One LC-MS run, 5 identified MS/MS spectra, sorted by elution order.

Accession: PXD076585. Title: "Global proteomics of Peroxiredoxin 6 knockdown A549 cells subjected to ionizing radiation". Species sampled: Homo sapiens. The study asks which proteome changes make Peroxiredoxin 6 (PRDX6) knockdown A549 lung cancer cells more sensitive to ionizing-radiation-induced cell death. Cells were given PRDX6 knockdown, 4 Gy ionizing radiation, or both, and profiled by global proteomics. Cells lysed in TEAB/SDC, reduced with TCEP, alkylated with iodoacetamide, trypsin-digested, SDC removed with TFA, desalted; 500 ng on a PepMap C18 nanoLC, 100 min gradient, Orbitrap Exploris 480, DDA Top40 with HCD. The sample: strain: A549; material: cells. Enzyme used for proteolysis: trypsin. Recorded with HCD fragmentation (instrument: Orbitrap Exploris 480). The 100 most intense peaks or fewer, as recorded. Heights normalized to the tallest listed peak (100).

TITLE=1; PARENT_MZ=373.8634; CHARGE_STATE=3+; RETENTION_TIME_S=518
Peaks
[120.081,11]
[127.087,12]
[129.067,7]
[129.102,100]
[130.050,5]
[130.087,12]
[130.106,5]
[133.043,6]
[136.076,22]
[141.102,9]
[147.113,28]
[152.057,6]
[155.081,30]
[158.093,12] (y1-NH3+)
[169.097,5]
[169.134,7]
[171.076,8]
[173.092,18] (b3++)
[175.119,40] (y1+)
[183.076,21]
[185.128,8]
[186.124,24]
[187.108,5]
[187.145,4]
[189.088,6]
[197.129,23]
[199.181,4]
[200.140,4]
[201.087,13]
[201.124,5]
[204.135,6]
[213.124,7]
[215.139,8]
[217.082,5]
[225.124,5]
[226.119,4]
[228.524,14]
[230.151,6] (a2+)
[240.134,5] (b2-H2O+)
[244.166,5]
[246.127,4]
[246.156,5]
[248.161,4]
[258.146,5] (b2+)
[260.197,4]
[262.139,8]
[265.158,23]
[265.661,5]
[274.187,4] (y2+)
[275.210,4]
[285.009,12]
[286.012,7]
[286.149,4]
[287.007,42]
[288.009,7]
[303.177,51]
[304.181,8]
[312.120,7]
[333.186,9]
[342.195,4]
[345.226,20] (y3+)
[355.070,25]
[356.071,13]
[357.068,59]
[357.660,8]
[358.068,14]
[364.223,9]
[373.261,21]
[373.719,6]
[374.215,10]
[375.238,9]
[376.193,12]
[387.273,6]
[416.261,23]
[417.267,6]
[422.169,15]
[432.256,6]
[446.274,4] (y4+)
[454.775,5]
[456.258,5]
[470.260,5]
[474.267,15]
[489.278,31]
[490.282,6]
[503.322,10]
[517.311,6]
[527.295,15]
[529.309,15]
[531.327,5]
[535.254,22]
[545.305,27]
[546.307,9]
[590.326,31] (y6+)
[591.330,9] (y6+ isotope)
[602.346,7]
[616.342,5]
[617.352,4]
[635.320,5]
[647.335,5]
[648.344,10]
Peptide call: KESQGSGTAVR - fairly high, 90%
Calculated monoisotopic mass: 1118.5680 Da
Mass error: +0.3 ppm
Matched intensity: 12%
Bonds covered: 7 of 10

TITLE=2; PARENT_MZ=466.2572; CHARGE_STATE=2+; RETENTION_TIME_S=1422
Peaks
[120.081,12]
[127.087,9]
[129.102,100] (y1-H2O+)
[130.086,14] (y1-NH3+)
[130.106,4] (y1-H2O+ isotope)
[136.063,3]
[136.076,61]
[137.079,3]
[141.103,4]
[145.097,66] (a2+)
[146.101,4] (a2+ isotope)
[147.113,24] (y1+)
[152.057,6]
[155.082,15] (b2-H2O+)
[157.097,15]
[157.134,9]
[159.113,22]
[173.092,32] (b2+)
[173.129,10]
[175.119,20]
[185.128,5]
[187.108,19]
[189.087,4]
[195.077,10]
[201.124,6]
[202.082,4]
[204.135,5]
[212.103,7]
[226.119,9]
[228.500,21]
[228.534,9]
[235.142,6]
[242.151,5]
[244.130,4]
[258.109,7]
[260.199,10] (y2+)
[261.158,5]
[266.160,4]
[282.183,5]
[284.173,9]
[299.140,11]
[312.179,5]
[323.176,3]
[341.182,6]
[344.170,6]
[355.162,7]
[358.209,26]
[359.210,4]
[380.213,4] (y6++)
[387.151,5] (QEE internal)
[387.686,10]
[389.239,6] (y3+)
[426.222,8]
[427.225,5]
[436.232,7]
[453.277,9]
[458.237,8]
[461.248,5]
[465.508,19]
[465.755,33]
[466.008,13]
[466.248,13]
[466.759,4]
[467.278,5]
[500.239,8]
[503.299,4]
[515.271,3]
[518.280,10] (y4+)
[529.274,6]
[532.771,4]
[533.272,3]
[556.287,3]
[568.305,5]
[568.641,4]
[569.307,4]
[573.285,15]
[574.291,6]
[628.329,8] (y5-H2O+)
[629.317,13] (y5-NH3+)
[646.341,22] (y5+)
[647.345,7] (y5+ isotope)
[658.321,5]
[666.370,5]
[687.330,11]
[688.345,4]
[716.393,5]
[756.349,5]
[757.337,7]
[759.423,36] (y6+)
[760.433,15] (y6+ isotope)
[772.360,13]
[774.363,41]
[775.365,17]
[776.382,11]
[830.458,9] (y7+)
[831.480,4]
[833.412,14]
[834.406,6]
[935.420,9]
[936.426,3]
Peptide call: TALQEEIK - high, 99%
Calculated monoisotopic mass: 930.5022 Da
Mass error: -2.5 ppm
Matched intensity: 35%
Bonds covered: 7 of 7
Likely co-fragmented peptide: ISVYYNEASSHK (3+, m/z 466.56): b2+ 201.124, y2+ 284.173, y4+ 458.237, y5+ 529.274, y7+ 772.360, y8+ 935.420

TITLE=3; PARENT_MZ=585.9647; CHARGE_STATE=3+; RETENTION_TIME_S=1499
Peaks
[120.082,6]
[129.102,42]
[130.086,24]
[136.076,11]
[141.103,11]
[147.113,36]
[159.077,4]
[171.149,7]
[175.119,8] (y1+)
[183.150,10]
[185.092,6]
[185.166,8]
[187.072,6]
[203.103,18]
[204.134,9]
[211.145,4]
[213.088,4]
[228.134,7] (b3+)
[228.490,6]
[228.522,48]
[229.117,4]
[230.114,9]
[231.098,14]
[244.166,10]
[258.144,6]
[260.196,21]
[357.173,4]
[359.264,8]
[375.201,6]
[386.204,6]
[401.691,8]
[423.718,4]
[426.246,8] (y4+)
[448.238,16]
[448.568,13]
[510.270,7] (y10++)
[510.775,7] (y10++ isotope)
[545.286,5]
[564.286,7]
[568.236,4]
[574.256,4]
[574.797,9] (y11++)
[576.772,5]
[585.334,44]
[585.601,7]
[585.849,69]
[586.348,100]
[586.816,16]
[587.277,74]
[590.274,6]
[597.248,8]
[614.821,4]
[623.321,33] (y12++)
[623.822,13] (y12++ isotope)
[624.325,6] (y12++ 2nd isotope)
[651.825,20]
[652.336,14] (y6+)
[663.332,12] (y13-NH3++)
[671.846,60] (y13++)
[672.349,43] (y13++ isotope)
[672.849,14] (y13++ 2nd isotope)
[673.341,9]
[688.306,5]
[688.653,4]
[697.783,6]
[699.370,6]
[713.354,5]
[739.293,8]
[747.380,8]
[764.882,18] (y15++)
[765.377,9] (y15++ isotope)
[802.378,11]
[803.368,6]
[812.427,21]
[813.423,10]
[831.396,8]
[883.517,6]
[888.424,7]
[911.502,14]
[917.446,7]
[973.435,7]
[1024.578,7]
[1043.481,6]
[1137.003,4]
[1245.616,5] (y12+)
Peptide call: AGVGEPPEPGGRPEPGPR - fairly high, 90%
Calculated monoisotopic mass: 1754.8700 Da
Mass error: +1.3 ppm
Matched intensity: 23%
Bonds covered: 8 of 17

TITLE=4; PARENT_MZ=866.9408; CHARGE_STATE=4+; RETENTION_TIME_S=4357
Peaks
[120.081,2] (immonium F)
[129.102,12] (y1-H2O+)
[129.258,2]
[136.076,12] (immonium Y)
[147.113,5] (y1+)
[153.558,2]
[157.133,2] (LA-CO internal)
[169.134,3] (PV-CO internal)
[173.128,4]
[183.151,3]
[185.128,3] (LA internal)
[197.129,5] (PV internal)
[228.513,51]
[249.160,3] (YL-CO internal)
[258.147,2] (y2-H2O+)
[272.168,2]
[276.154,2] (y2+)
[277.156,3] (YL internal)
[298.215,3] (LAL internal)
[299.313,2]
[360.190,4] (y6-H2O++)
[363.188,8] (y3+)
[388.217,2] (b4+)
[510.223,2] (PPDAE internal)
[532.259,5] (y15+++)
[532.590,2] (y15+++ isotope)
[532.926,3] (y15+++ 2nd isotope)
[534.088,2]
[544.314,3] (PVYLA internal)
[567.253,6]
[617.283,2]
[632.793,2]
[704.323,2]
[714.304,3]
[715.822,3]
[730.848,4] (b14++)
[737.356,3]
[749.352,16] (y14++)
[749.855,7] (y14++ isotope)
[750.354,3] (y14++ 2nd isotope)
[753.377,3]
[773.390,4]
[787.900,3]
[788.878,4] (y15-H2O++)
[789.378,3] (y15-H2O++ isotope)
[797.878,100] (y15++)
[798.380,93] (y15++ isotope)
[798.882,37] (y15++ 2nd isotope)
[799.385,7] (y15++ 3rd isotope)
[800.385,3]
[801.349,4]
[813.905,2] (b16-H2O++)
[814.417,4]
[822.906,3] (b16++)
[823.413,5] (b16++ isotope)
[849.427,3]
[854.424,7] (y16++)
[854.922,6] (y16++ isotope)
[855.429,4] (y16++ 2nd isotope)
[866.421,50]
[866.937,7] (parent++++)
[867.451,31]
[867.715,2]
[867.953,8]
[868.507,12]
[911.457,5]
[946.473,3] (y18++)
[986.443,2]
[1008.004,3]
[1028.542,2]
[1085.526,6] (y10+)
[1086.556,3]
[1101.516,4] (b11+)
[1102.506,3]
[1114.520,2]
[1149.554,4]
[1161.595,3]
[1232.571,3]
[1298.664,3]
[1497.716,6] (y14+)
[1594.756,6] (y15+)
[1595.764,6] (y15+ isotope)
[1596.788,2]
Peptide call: ATKSPEEGAETPVYLALLPPDAEGPHGQFVSEK - fairly high, 90%
Calculated monoisotopic mass: 3463.7147 Da
Mass error: +5.6 ppm
Matched intensity: 63%
Bonds covered: 12 of 32

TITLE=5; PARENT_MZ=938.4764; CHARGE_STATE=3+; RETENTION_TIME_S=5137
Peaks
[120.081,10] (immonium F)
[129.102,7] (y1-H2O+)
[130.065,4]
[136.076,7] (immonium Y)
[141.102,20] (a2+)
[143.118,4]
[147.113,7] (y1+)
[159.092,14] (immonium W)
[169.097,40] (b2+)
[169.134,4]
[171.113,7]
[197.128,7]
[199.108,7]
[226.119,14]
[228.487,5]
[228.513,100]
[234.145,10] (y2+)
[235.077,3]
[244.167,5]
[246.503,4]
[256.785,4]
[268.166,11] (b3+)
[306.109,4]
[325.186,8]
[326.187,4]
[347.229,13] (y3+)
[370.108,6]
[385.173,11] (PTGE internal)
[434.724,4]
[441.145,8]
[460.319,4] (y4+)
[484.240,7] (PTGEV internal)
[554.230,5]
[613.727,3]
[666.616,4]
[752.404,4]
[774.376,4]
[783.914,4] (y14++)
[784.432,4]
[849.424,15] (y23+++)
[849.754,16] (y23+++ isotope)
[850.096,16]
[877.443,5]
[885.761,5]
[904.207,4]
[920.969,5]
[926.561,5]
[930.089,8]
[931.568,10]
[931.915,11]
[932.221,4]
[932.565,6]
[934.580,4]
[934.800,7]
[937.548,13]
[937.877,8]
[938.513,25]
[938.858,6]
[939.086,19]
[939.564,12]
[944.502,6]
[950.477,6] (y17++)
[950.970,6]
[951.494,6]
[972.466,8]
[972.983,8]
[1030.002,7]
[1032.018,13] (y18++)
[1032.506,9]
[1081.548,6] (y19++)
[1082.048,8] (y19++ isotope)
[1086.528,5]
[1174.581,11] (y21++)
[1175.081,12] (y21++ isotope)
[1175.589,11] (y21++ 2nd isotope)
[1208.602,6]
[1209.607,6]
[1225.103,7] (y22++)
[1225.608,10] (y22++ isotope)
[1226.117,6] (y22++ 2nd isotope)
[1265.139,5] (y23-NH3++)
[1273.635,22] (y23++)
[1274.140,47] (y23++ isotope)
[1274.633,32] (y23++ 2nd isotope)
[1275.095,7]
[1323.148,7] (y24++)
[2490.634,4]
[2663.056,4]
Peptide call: APVPTGEVYFADSFDRGTLSGWILSK - fairly high, 90%
Calculated monoisotopic mass: 2812.4072 Da
Mass error: +0.1 ppm
Matched intensity: 45%
Bonds covered: 12 of 25